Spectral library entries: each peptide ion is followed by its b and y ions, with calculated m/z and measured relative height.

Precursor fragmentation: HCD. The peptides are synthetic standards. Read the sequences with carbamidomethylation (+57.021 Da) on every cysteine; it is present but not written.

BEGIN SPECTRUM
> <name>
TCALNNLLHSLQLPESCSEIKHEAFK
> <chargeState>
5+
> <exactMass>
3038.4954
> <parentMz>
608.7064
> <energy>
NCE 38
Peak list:
147.113(89) = y1, 183.113(13) = y3(2+), 262.086(100) = b2, 294.181(54) = y2, 316.164(13) = y5(2+), 333.123(69) = b3, 365.218(35) = y3, 494.261(32) = y4,
519.263(16) = b9(2+), 521.249(27) = y13(3+), 544.790(13) = y9(2+), 562.779(43) = b10(2+), 624.806(12) = y10(2+), 631.320(70) = y5, 668.322(49) = y11(2+), 674.293(10) = b6,
683.351(15) = b12(2+), 732.843(26) = y12(2+), 759.415(44) = y6, 781.369(76) = y13(2+), 865.439(11) = y22(3+), 872.499(20) = y7, 1001.541(9) = y8, 1088.573(21) = y9,
1124.552(10) = b10, 1237.636(11) = b11, 1335.636(15) = y11
END SPECTRUM

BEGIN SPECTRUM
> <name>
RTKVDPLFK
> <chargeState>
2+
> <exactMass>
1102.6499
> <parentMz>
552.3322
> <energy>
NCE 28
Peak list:
147.113(18) = y1, 294.181(31) = y2, 349.203(2) = b6(2+), 405.745(10) = b7(2+), 407.265(2) = y3, 479.279(11) = b8(2+), 485.319(2) = b4, 504.318(72) = y4,
600.346(100) = b5, 718.413(1) = y6, 810.483(22) = b7, 957.552(13) = b8
END SPECTRUM

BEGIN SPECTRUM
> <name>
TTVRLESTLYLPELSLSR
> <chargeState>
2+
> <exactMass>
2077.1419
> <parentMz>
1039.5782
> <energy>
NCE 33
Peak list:
175.119(72) = y1, 203.103(16) = b2, 262.151(11) = y2, 375.235(9) = y3, 458.272(36) = b4, 462.267(21) = y4, 571.356(7) = b5, 575.351(89) = y5,
582.817(8) = b10(2+), 639.359(7) = b11(2+), 700.399(44) = b6, 801.446(80) = y7, 808.948(8) = b14(2+), 888.479(10) = b8, 888.996(12) = y15(2+), 914.531(40) = y8,
938.531(8) = y16(2+), 989.054(8) = y17(2+), 1001.563(26) = b9, 1077.594(52) = y9, 1164.626(51) = b10, 1190.678(27) = y10, 1277.710(100) = b11, 1291.726(35) = y11,
1378.758(79) = y12, 1503.805(53) = b13, 1507.800(41) = y13, 1616.889(12) = b14, 1620.884(43) = y14, 1703.921(10) = b15, 1904.037(12) = b17
END SPECTRUM

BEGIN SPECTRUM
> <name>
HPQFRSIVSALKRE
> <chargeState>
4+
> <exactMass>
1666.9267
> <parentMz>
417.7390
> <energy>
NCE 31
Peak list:
148.060(87) = y1, 235.119(10) = b2, 273.174(17) = y4(2+), 304.162(11) = y2, 308.692(10) = y5(2+), 352.208(17) = y6(2+), 377.193(8) = b6(2+), 401.743(9) = y7(2+),
412.900(5) = b11(3+), 432.257(67) = y3, 433.735(28) = b7(2+), 478.612(5) = y12(3+), 483.269(22) = b8(2+), 501.801(4) = y9(2+), 507.632(4) = b13(3+), 510.963(100) = y13(3+),
526.785(24) = b9(2+), 545.341(40) = y4, 616.378(33) = y5, 653.385(26) = y11(2+), 703.410(45) = y6, 717.415(38) = y12(2+), 802.478(9) = y7
END SPECTRUM

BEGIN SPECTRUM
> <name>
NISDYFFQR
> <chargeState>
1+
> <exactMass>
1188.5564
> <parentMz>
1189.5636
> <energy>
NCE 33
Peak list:
175.119(24) = y1, 228.134(12) = b2, 303.178(5) = y2, 430.193(13) = b4, 450.246(5) = y3, 593.257(8) = b5, 597.314(4) = y4, 740.325(6) = b6,
760.378(100) = y5, 875.405(3) = y6, 887.393(3) = b7, 962.437(2) = y7, 1075.521(1) = y8
END SPECTRUM

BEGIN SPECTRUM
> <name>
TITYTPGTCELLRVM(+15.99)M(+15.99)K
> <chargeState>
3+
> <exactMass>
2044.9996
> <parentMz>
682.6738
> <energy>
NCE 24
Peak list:
147.113(1) = y1, 215.139(31) = b2, 294.148(1) = y2, 316.187(10) = b3, 441.184(1) = y3, 479.250(1) = b4, 526.286(1) = y8(2+), 540.252(1) = y4,
580.298(3) = b5, 606.301(1) = y9(2+), 656.825(1) = y10(2+), 677.350(19) = b6, 685.335(3) = y11(2+), 696.353(1) = y5, 733.862(64) = y12(2+), 734.372(45) = b7,
784.386(28) = y13(2+), 809.437(1) = y6, 865.917(20) = y14(2+), 916.441(100) = y15(2+), 922.521(1) = y7, 972.983(1) = y16(2+), 1051.564(1) = y8, 1369.664(1) = y11,
1466.716(1) = y12
END SPECTRUM

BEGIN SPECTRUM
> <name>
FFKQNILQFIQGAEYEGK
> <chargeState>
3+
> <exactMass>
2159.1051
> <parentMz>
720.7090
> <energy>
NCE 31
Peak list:
147.113(2) = y1, 204.134(22) = y2, 295.144(8) = b2, 333.174(18) = b5(2+), 333.177(18) = y3, 389.716(9) = b6(2+), 423.239(3) = b3, 441.204(6) = y8(2+),
446.258(6) = b7(2+), 496.240(30) = y4, 497.746(1) = y9(2+), 510.287(18) = b8(2+), 551.298(4) = b4, 583.821(12) = b9(2+), 625.283(16) = y5, 665.341(17) = b5,
696.320(12) = y6, 753.341(100) = y7, 778.425(34) = b6, 881.400(61) = y8, 891.509(21) = b7, 933.491(2) = y16(2+), 994.484(34) = y9, 1019.567(20) = b8,
1141.552(27) = y10, 1166.636(14) = b9, 1269.611(8) = y11, 1279.720(1) = b10, 1382.695(1) = y12
END SPECTRUM

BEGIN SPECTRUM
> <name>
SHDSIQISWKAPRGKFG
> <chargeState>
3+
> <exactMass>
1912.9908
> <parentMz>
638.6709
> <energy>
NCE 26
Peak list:
223.108(4) = y2, 225.098(48) = b2, 340.125(9) = b3, 430.759(6) = y8(2+), 567.314(12) = y10(2+), 627.317(21) = b11(2+), 661.378(14) = y6, 668.300(6) = b6,
687.886(12) = y12(2+), 732.415(22) = y7, 744.428(7) = y13(2+), 787.944(27) = y14(2+), 845.457(100) = y15(2+), 846.452(25) = b15(2+), 868.416(7) = b8, 1046.589(9) = y9,
1054.495(5) = b9, 1133.621(6) = y10
END SPECTRUM

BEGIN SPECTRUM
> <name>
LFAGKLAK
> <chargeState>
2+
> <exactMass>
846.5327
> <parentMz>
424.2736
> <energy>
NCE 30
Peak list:
147.113(9) = y1, 218.150(4) = y2, 261.160(25) = b2, 294.197(4) = y6(2+), 331.234(5) = y3, 332.197(2) = b3, 367.732(24) = y7(2+), 389.218(3) = b4,
516.350(16) = y5, 587.388(100) = y6, 701.434(1) = b7, 734.456(34) = y7
END SPECTRUM